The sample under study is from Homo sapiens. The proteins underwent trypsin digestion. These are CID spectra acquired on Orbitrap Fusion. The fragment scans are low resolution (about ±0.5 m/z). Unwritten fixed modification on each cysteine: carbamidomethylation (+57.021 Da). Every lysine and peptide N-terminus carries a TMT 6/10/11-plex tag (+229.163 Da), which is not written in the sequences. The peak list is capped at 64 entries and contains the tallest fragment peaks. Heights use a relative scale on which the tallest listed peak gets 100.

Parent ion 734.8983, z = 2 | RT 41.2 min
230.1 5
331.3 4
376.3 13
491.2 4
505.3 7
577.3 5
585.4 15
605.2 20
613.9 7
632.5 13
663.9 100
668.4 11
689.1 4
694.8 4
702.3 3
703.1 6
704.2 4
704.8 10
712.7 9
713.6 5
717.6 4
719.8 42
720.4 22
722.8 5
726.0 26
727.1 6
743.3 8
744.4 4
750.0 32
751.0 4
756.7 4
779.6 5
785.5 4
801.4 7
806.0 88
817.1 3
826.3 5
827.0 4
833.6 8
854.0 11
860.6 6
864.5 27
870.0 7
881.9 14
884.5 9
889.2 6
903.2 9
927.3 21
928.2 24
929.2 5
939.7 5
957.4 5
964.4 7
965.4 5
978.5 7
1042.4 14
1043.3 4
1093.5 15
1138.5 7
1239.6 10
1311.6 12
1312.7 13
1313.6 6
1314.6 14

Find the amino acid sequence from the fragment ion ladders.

A precursor at m/z 734.8983 with charge 2+ means a neutral mass of 1467.782 Da.

The y ladder begins at 19.018 (water plus a proton) and is read from the C-terminus:
y1 376.3: +357.3 = K(+229.16)
y2 505.3: +129.0 = E
y3 668.4: +163.1 = Y
y5 864.5: +196.1 = perhaps P + V (order unknown)
y6 978.5: +114.0 = N
y7 1138.5: +160.0 = C(+57.02)
Final y -> MH+: 330.3 = T with the terminal +229.16

The b-ion series, read from the N-terminus, with a start of 1.007 (one proton):
b1 331.3: +330.3 = T with the terminal +229.16
b2 491.2: +159.9 = C(+57.02)
b3 605.2: +114.0 = N
b4 702.3: +97.1 = P
b5 801.4: +99.1 = V
b6 964.4: +163.0 = Y
b7 1093.5: +129.1 = E
End of the b ladder to MH+ - H2O: 357.3 = K(+229.16)

Peptide match TCNPVYEK; calc. mass 1467.780 Da.

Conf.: high
Peak annotations: 331.3 -> b1; 376.3 -> y1; 491.2 -> b2; 505.3 -> y2; 577.3 -> a3; 605.2 -> b3; 668.4 -> y3; 702.3 -> b4; 726.0 -> parent-H2O^2; 801.4 -> b5; 864.5 -> y5; 964.4 -> b6; 965.4 -> b6+i; 978.5 -> y6; 1093.5 -> b7; 1138.5 -> y7